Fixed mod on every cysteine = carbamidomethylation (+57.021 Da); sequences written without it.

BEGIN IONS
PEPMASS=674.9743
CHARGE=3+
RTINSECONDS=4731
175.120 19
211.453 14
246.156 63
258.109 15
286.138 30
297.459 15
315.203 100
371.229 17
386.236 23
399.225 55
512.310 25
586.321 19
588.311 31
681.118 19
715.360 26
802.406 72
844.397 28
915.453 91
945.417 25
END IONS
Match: CKEGDINQYAEEEAAPAK
Confidence: 0.90
Alternative assignments: -
PTMs: only the fixed ones | Precursor error: +0.5 ppm | Matched intensity: 50% | Backbone bonds with an ion: 7 of 17 | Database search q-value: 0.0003 | Protein match: Urea transporter (THAPSDRAFT_24250, B8C8U3) | Precursor neutral mass: 2021.901 Da | Residues the ladder does not order: C1-Q8, E13-A14, P16-K18
Peak identities: 286.14 (GDI internal); 315.20 (y3); 386.24 (y4); 586.32 (y6); 715.36 (y7); 844.40 (y8); 915.45 (y9); 945.42 (b8)

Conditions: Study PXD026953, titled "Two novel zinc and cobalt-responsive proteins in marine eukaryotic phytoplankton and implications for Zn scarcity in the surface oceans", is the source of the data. The enzyme used for digestion was trypsin. Data acquired on Q Exactive.